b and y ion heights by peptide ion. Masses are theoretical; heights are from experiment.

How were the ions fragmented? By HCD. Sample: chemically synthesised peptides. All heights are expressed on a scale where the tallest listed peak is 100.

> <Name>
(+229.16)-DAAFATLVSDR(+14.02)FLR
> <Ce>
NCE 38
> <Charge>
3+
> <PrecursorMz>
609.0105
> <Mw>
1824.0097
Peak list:
175.119  83 y1+
288.203  7 y2+
303.198  100 y4++
345.197  25 b1+
360.711  4 y5++
404.227  9 y6++
416.234  17 b2+
435.271  11 y3+
453.761  3 y7++
487.271  61 b3+
510.303  6 y8++
560.827  3 y9++
596.346  5 y10++
605.388  11 y4+
634.340  66 b4+
669.880  5 y11++
695.880  5 b11++
705.377  56 b5+
740.917  20 y13++
769.414  11 b12++
806.425  39 b6+
807.447  31 y6+
825.956  17 b13++
906.516  3 y7+
919.509  11 b7+
1018.577  3 b8+
1019.600  4 y8+
1220.636  6 b10+

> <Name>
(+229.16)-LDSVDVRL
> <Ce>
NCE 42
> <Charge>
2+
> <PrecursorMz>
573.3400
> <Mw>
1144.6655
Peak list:
132.102  3 y1+
288.203  6 y2+
343.254  13 b1+
387.271  100 y3+
458.281  30 b2+
502.298  2 y4+
507.793  1 b7++
545.313  24 b3+
644.382  13 b4+
688.399  12 y6+
759.409  83 b5+
803.426  5 y7+
858.477  4 b6+

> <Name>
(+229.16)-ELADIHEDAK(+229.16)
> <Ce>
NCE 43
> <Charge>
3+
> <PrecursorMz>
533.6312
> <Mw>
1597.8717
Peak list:
359.213  16 b1+
376.276  11 y1+
414.724  11 y5++
447.313  33 y2+
454.756  1 b6++
472.297  12 b2+
543.334  11 b3+
562.340  23 y3+
576.790  1 b8++
658.361  100 b4+
691.382  26 y4+
771.445  13 b5+
828.441  2 y5+

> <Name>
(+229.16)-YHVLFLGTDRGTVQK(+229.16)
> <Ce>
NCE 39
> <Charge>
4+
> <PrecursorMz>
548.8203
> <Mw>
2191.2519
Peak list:
265.650  26 b2++
315.184  32 b3++
371.726  13 b4++
376.276  25 y1+
393.234  21 b1+
445.260  3 b5++
459.290  15 y6++
504.334  10 y2+
516.804  5 y7++
530.292  100 b2+
567.327  6 y8++
595.838  57 y9++
603.403  3 y3+
629.361  27 b3+
652.380  47 y10++
725.914  49 y11++
742.445  10 b4+
761.472  5 y5+
782.456  18 y12++

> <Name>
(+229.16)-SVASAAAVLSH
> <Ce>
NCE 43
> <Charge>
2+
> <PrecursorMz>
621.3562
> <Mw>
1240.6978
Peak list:
156.077  100 y1+
243.109  36 y2+
317.202  22 b1+
356.193  4 y3+
416.271  23 b2+
487.308  27 b3+
574.340  43 b4+
645.377  76 b5+
716.414  95 b6+
787.451  64 b7+
886.520  10 b8+

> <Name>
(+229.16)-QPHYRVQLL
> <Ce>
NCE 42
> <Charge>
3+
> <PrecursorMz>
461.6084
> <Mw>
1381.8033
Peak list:
132.102  14 y1+
245.186  2 y2+
296.674  18 b3++
358.229  100 b1+
378.206  6 b4++
455.282  9 b2+
456.256  44 b5++
464.772  1 y7++
505.790  14 b6++
569.820  15 b7++
592.340  14 b3+
628.414  3 y5+
755.404  4 b4+
791.477  10 y6+
928.536  2 y7+

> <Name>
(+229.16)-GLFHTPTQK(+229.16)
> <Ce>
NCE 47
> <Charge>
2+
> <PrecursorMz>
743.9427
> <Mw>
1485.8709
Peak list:
287.192  83 b1+
376.276  46 y1+
400.276  100 b2+
504.334  19 y2+
544.309  6 y7++
547.344  71 b3+
605.382  14 y3+
684.403  25 b4+
702.435  46 y4+
785.451  8 b5+
803.482  10 y5+

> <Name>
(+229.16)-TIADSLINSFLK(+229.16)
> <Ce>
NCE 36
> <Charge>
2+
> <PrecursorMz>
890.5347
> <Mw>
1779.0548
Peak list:
331.218  61 b1+
376.276  81 y1+
444.302  45 b2+
489.360  35 y2+
515.339  28 b3+
630.366  100 b4+
636.428  22 y3+
717.398  40 b5+
723.460  28 y4+
830.482  49 b6+
837.503  49 y5+
943.566  35 b7+
950.587  29 y6+
1057.609  16 b8+
1063.671  11 y7+
1144.641  12 b9+
1150.703  44 y8+
1265.730  16 y9+
1291.710  9 b10+
1336.767  24 y10+
1404.794  10 b11+
1449.851  13 y11+

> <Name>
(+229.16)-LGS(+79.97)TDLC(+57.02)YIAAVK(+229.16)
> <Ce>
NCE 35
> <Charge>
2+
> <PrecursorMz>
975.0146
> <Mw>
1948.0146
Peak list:
343.254  36 b1+
376.276  100 y1+
400.276  23 b2+
475.344  44 y2+
546.381  44 y3+
617.418  55 y4+
730.502  17 y5+
783.349  11 b5+
893.566  14 y6+
896.433  5 b6+
1053.596  12 y7+
1056.463  3 b7+
1166.681  18 y8+
1219.527  4 b8+
1281.707  3 y9+
1332.611  3 b9+
1382.755  6 y10+
1403.648  2 b10+
1474.685  2 b11+

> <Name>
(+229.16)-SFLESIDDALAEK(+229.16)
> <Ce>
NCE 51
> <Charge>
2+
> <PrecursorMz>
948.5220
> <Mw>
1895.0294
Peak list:
317.202  100 b1+
376.276  19 y1+
464.271  64 b2+
505.318  6 y2+
576.355  8 y3+
577.355  29 b3+
689.440  1 y4+
706.397  25 b4+
760.477  1 y5+
793.429  9 b5+
1021.540  2 b7+
1136.567  4 b8+

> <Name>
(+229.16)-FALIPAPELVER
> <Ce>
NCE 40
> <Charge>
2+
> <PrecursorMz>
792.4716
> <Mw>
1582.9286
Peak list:
175.119  42 y1+
304.162  5 y2+
371.708  1 y6++
377.239  49 b1+
403.230  5 y3+
448.276  96 b2+
516.314  22 y4+
561.360  100 b3+
645.357  1 y5+
674.444  56 b4+
742.409  13 y6+
771.497  2 b5+
813.446  4 y7+
842.534  16 b6+
910.499  74 y8+
1023.583  15 y9+
1068.629  4 b8+
1136.667  11 y10+
1207.704  17 y11+